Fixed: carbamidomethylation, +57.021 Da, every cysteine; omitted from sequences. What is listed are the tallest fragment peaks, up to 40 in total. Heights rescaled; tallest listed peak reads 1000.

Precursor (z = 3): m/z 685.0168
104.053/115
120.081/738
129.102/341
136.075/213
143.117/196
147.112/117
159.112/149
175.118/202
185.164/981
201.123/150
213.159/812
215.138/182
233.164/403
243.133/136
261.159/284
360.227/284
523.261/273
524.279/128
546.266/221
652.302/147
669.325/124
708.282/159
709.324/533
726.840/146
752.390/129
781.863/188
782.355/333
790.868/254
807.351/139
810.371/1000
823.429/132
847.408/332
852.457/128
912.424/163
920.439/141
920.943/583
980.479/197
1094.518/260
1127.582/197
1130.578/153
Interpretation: VLFLQDDKNGITGEFNSR (confidence 99%)
Formula: C90H141N25O30
Theoretical neutral mass: 2052.0276 Da
Bonds covered: 13 of 17
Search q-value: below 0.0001
Measured neutral mass: 2052.029 Da
Identified fragments: y(7) at 810.371, a(2) at 185.164, b(2) at 213.159, imm(F) at 120.081, y(16)^2 at 920.943, y(6) at 709.324, LF-CO internal at 233.164, y(14)-NH3^2 at 782.355, y(15)^2 at 847.408, LF internal at 261.159, b(3) at 360.227, y(4) at 523.261, y(10) at 1094.518, y(14)^2 at 790.868, y(1) at 175.118, y(9) at 980.479, y(14)-H2O^2 at 781.863, IT internal at 215.138, y(16)-NH3^2 at 912.424, b(10) at 1130.578, y(5) at 652.302, y(13)^2 at 726.840, y(12)^2 at 669.325

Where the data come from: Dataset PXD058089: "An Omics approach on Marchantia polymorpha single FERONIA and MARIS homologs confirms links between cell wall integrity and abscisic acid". Species sampled: Marchantia polymorpha. Conditions of this sample: run type: fraction series; material: thallus with rhizoids; pooled conditions: Tak-1, Tak-2, Mpfer-1, Mpmri-1; extract: strong cation exchange fractionation; fraction: SCX fraction 8. Digestion enzyme: trypsin. MS2 spectra: HCD, acquired on Q Exactive Plus.